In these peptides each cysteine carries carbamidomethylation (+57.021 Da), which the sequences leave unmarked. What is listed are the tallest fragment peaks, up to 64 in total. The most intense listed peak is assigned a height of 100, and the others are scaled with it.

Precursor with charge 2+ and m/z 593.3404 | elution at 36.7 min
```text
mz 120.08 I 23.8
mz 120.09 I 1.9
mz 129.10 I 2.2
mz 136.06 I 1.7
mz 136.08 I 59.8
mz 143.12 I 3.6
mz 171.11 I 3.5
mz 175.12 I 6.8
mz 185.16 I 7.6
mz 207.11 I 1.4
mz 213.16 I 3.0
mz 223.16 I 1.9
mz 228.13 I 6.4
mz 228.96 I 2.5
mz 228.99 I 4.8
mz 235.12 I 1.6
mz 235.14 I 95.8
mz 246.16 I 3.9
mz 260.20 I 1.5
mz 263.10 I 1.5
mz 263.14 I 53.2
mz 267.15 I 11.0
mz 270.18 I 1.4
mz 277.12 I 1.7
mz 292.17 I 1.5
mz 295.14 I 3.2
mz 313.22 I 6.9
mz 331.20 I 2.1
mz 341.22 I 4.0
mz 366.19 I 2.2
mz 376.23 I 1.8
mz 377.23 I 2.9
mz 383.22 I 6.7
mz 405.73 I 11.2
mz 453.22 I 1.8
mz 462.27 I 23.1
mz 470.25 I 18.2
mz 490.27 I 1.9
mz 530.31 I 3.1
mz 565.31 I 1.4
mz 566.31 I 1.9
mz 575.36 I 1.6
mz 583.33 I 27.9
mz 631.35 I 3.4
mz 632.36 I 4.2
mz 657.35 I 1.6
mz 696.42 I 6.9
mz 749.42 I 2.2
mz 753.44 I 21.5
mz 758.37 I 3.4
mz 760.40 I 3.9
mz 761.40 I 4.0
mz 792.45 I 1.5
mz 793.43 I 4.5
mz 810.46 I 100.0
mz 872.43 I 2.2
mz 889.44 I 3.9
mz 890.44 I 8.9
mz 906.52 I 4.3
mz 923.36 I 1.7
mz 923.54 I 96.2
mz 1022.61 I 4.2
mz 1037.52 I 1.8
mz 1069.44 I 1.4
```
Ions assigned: y1 +R (175.12), y2 +A (246.16), y3 +H (383.22), y4 +S (470.25), y5 +L (583.33), y5++ (292.17), y6 +I (696.42), y7 +G (753.44), y7++ (377.23), y8 +G (810.46), y8++ (405.73), y9 +I (923.54), y9++ (462.27), y10 +V (1022.61), b2 +YV (263.14), b3 +I (376.23), b5 +GG (490.27), y3-NH3 (366.19), y4-NH3 (453.22), y8-H2O (792.45), y8-NH3 (793.43), y9-NH3 (906.52), a2 (235.14), int(IG-CO) (143.12), int(IG) (171.11), int(VI-CO) (185.16), int(VI) (213.16), int(IGG) (228.13), int(VIG) (270.18), int(IGGI) (341.22), Imm-Y (136.08)
Potential peptides:
#1 YVIGGILSHAR [99%]
Modifications: none
Elemental formula: C54H88N16O14
Precursor error: -0.3 ppm
Bonds covered: 10 of 10
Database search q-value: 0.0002
Neutral mass: 1184.666 Da
Stretches of unproven order: none
Likely also present: FFEETGAINR, charge 2, m/z 592.29; its peaks: b2 (295.14), y5 (530.31), y6 (631.35), y7 (760.40), y8 (889.44)

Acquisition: Conditions of this sample: organism: Metallosphaera javensis; material: whole cells; treatment: none (host monoculture). The proteins were cleaved with trypsin. The mass spectrometer used was Orbitrap Exploris 480, with HCD as the fragmentation method.